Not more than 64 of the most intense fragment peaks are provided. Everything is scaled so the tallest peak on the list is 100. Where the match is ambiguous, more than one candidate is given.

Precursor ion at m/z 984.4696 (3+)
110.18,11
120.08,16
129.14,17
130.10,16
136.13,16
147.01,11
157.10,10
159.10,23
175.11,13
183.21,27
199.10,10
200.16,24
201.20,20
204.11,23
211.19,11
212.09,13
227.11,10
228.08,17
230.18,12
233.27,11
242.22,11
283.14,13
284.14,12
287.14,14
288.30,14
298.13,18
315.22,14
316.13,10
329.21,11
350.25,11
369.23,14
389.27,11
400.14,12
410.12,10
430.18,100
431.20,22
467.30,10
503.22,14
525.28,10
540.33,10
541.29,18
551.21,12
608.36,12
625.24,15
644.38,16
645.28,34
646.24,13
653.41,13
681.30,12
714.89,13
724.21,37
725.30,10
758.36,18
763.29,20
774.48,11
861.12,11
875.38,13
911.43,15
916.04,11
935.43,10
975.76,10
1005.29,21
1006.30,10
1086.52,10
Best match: C[+57.0215]PDHDVPLAAQTVSQM[+15.9949]VDNVLSQPEGK (strong, 90%)
Formula: C123H199N35O45S2; Monoisotopic mass: 2950.3801 Da; Precursor error: +2.3 ppm; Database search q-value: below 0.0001
Ions assigned: {"immonium H": 110.18, "y(1)": 147.01, "y(2)": 204.11, "y(4)": 430.18, "y(4) M+1": 431.20, "b(9)^2": 503.22, "b(5)": 625.24, "y(6)": 645.28, "y(6) M+1": 646.24, "b(12)^2": 653.41, "b(6)": 724.21, "b(6) M+1": 725.30, "y(7)": 758.36, "y(14)^2": 774.48, "y(10)": 1086.52}

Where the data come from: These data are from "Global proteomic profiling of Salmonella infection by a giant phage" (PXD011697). Sampled organism(s): Salmonella phage SPN3US. Conditions of this sample: material: cells; medium: M9CA medium with glucose. Proteolysis was carried out with trypsin. Instrument | Orbitrap Fusion Lumos. Low-resolution MS/MS; allow 0.5 m/z on fragment masses.